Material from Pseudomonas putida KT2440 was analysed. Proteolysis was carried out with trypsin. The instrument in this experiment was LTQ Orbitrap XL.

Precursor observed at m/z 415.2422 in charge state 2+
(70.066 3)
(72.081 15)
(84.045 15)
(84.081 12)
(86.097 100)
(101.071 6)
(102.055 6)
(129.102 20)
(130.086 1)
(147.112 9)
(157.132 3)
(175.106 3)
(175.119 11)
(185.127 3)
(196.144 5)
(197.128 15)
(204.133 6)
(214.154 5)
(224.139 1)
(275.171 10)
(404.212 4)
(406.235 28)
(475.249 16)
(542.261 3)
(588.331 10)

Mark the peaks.
147.112  y(1)+
204.133  y(2)+
275.171  y(3)+
404.212  y(4)+
475.249  y(5)+
588.331  y(6)+
129.102  y(1)-H2O+
130.086  y(1)-NH3+
224.139  b(2)-H2O+
101.071  a(1)+
214.154  a(2)+
406.235  prec-H2O++
157.132  int LA-CO
185.127  int LA
84.045  immonium E-H2O
84.081  immonium K-NH3
86.097  immonium L/I
102.055  immonium E

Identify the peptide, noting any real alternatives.
#1 QLLAEAGK (prob. 0.99)

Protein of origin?
4-hydroxy-tetrahydrodipicolinate reductase (dapB, Q88DU4), residues 108 to 115.

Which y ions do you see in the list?
y1, y2, y3, y4, y5 and y6.

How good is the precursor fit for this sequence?
Theoretical m/z 415.2425; mass error -0.8 ppm.